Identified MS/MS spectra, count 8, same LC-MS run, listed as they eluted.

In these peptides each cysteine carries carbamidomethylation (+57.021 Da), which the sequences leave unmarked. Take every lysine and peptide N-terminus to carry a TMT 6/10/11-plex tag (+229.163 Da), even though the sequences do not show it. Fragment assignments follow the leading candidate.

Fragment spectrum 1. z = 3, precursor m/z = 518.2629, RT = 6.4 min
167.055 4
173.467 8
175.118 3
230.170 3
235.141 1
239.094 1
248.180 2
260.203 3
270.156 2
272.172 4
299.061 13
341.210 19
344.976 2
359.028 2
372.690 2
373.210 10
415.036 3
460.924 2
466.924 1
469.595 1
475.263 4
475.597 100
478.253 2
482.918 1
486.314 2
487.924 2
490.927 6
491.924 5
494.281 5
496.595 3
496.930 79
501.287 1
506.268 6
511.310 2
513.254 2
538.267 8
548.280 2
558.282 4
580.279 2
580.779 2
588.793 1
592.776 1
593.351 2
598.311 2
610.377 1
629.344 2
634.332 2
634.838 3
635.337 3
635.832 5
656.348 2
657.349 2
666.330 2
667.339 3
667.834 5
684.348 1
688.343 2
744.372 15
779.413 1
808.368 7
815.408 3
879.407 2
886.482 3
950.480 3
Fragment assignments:
y1 +R: 175.118
y2 +P: 272.172
y6²⁺: 373.210
y9²⁺ +SQD: 538.267
y10²⁺ +T: 588.793
b2 +M[Oxidation]T: 478.253
b5 +SQD: 808.368
b6 +A: 879.407
y4-CH4SO: 511.310
y4-NH3: 558.282
y5-CH4SO: 610.377
y5-NH3: 657.349
y6-CH4SO²⁺: 341.210
y9-CH4SO²⁺: 506.268
y10-NH3²⁺: 580.279
b3-CH4SO: 501.287
b4-CH4SO: 629.344
b5-CH4SO: 744.372
b6-CH4SO: 815.408
p-CH4SO³⁺: 496.930
intact tag: 230.170
y10-NH3²⁺ 13C: 580.779
Sequences that fit:
1. M[Oxidation]TSQDAVM[Oxidation]RPR	0.90

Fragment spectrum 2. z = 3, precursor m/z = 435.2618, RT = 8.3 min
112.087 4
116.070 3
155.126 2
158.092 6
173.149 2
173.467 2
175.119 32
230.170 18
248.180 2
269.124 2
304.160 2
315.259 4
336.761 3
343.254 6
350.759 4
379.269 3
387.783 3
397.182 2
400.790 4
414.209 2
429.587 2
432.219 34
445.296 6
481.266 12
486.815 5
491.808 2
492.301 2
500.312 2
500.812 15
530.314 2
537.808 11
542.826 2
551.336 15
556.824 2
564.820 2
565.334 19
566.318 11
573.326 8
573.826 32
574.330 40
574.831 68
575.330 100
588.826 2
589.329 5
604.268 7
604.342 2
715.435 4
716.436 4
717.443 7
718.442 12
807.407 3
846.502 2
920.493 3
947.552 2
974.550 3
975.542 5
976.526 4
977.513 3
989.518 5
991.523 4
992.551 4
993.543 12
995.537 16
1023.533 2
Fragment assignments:
y1 +R: 175.119
y2 +E: 304.160
y3 +Q: 432.219
y5 +GD: 604.268
y6²⁺ +K: 481.266
b1 +I: 343.254
b2²⁺ +K: 350.759
b3²⁺ +G: 379.269
b5²⁺ +DQ: 500.812
b6²⁺ +E: 565.334
y1-NH3: 158.092
y3-H2O: 414.209
b5-H2O²⁺: 491.808
b5-NH3²⁺: 492.301
b6-NH3²⁺: 556.824
a1: 315.259
p-NH3³⁺: 429.587
KGD internal: 530.314
immonium R-NH3: 112.087
intact tag: 230.170
Sequences that fit:
1. IKGDQER	0.99

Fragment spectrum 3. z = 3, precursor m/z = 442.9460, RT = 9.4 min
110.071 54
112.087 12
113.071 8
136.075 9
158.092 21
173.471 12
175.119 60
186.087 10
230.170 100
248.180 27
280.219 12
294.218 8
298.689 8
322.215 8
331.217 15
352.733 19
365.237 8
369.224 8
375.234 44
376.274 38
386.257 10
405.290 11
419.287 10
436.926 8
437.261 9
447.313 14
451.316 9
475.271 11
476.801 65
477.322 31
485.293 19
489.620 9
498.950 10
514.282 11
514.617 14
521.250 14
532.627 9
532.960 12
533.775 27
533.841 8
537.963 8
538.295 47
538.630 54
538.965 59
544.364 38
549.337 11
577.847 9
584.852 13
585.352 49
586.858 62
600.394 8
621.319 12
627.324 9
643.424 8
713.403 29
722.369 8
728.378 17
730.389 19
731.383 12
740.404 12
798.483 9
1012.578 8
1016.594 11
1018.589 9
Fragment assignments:
y1 +R: 175.119
y3 +LS: 375.234
y5 +HD: 627.324
y6 +L: 740.404
b1²⁺ +K: 294.218
b3²⁺ +LH: 419.287
b4²⁺ +D: 476.801
y1-NH3: 158.092
immonium H: 110.071
immonium R-NH3: 112.087
intact tag: 230.170
Sequences that fit:
1. KLHDLSR	0.95

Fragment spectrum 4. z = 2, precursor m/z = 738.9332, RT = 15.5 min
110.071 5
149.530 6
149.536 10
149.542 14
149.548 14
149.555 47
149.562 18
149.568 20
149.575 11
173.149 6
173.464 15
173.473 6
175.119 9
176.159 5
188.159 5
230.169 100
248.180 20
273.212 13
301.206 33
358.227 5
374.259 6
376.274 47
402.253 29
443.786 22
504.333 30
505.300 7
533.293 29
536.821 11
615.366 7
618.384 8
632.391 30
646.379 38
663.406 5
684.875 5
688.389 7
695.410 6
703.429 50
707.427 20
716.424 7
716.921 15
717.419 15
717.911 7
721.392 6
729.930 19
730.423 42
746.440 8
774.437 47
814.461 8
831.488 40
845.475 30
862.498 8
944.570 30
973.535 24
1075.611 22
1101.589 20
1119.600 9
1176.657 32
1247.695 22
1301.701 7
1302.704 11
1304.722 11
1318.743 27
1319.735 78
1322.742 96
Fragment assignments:
y1 +K: 376.274
y2 +Q: 504.333
y3 +Q: 632.391
y4 +A: 703.429
y5 +Q: 831.488
y6 +L: 944.570
y7 +M: 1075.611
y8 +T: 1176.657
b1 +A: 301.206
b2 +T: 402.253
b3 +M: 533.293
b4 +L: 646.379
b5 +Q: 774.437
b6 +A: 845.475
b7 +Q: 973.535
b8 +Q: 1101.589
y3-NH3: 615.366
y5-NH3: 814.461
a1: 273.212
a2: 374.259
a3: 505.300
a4: 618.384
a5: 746.440
p-H2O²⁺: 729.930
p-NH3²⁺: 730.423
intact tag: 230.169
Sequences that fit:
1. ATMLQAQQK	0.99

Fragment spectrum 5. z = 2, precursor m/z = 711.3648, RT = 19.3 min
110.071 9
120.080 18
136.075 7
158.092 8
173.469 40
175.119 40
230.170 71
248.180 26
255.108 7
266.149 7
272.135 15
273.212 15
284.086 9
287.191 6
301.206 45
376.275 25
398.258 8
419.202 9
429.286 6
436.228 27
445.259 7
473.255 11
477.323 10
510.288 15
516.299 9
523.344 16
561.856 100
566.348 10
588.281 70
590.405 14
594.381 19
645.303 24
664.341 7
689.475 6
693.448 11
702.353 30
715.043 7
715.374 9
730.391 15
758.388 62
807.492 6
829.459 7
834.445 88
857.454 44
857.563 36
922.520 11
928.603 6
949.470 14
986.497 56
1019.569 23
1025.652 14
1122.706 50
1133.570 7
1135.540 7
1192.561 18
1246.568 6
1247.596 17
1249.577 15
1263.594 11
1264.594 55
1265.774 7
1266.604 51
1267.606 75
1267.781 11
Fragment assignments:
y1 +R: 175.119
y3 +FN: 436.228
y5 +VE: 664.341
y7 +GL: 834.445
y8 +D: 949.470
y10 +GE: 1135.540
b1 +G: 287.191
b3 +GE: 473.255
b4 +D: 588.281
b5 +G: 645.303
b6 +L: 758.388
b7 +V: 857.454
b8 +E: 986.497
b9 +F: 1133.570
y1-NH3: 158.092
y2-NH3: 272.135
y3-NH3: 419.202
a3: 445.259
a6: 730.391
a7: 829.459
p-H2O²⁺: 702.353
immonium F: 120.080
intact tag: 230.170
Sequences that fit:
1. GGEDGLVEFNR	0.99

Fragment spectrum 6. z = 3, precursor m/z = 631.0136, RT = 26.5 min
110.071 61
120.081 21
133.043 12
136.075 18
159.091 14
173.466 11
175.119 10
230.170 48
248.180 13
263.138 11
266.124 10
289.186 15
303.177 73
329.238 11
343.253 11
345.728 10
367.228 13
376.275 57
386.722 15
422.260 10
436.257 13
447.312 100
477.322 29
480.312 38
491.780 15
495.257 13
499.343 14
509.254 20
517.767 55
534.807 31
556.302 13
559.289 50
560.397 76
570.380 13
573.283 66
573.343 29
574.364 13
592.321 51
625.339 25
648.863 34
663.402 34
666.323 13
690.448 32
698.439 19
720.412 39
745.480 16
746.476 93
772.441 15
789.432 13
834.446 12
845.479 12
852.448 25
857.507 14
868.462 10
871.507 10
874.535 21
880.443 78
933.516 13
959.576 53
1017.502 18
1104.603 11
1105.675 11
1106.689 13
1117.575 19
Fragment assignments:
y1 +K: 376.275
y2 +A: 447.312
y3 +L: 560.397
y4 +W: 746.476
y5 +Q: 874.535
b1 +L: 343.253
b3 +TE: 573.343
b4 +F: 720.412
b5 +C: 880.443
b6 +H: 1017.502
b6²⁺: 509.254
b7²⁺ +Q: 573.283
b8²⁺ +W: 666.323
y5-NH3: 857.507
a5: 852.448
p-NH3³⁺: 625.339
HQ internal: 266.124
immonium H: 110.071
immonium F: 120.081
immonium C(cam): 133.043
immonium W: 159.091
intact tag: 230.170
Sequences that fit:
1. LTEFCHQWLAK	0.99

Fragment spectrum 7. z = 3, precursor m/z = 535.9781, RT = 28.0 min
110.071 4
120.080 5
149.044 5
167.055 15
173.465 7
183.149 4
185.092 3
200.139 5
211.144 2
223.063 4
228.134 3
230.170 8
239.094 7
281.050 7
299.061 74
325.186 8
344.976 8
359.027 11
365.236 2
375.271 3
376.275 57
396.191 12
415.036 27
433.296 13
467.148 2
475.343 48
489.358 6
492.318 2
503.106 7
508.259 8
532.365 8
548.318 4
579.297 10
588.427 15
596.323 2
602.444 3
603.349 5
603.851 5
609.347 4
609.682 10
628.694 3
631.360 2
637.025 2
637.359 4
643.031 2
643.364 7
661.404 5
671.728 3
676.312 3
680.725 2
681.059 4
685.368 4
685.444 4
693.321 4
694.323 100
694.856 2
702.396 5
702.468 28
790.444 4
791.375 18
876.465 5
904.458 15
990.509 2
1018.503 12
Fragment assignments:
y1 +K: 376.275
y2 +V: 475.343
y3 +L: 588.427
y4 +N: 702.468
b2 +YD: 508.259
b3 +A: 579.297
b4 +D: 694.323
b5 +P: 791.375
b6 +L: 904.458
b7 +N: 1018.503
y4-NH3: 685.444
b4-H2O: 676.312
a1: 365.236
a6: 876.465
a7: 990.509
PL-CO internal: 183.149
LN-CO internal: 200.139
PL internal: 211.144
LN internal: 228.134
PLN internal: 325.186
intact tag: 230.170
Sequences that fit:
1. YDADPLNLVK	0.99

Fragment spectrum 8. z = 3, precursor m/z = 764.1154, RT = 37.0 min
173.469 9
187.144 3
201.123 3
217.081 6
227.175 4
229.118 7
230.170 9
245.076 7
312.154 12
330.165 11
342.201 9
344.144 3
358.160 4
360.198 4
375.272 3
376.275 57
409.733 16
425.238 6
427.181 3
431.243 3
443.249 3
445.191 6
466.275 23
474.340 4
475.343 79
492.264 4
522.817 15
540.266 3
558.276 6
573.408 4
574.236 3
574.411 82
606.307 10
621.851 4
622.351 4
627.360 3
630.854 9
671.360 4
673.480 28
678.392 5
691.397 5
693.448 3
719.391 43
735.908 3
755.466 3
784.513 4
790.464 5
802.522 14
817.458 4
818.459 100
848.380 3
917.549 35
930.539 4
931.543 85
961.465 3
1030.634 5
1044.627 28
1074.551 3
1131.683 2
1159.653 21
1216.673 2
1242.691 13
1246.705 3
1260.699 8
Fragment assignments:
y1 +K: 376.275
y2 +V: 475.343
y3 +V: 574.411
y4 +V: 673.480
y5 +E: 802.522
y6 +D: 917.549
y7 +L: 1030.634
y8 +T: 1131.683
y9 +D: 1246.705
b2 +FD: 492.264
b3 +N: 606.307
b4 +L: 719.391
b5 +V: 818.459
b6 +L: 931.543
b7 +L: 1044.627
b8 +D: 1159.653
b9 +T: 1260.699
y5-H2O: 784.513
b9-H2O: 1242.691
a4: 691.397
a5: 790.464
LD-CO internal: 201.123
DT internal: 217.081
LL internal: 227.175
LD internal: 229.118
DE internal: 245.076
LDT-H2O internal: 312.154
LDT internal: 330.165
LLD internal: 342.201
DEV internal: 344.144
LDE internal: 358.160
LLDT internal: 443.249
DTLD internal: 445.191
intact tag: 230.170
Sequences that fit:
1. FDNLVLLDTLDEVVVK	0.99

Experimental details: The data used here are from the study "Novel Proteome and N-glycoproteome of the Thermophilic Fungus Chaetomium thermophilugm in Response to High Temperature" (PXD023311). The sample under study is from Thermochaetoides thermophila. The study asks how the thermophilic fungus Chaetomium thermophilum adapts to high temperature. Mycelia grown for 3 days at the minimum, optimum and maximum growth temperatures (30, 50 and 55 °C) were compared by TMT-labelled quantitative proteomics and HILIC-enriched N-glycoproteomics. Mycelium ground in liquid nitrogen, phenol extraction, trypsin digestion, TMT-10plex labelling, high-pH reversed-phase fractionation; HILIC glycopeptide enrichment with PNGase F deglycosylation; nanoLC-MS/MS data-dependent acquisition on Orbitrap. Proteins were cut into peptides with trypsin. Acquired on Q Exactive Plus with HCD.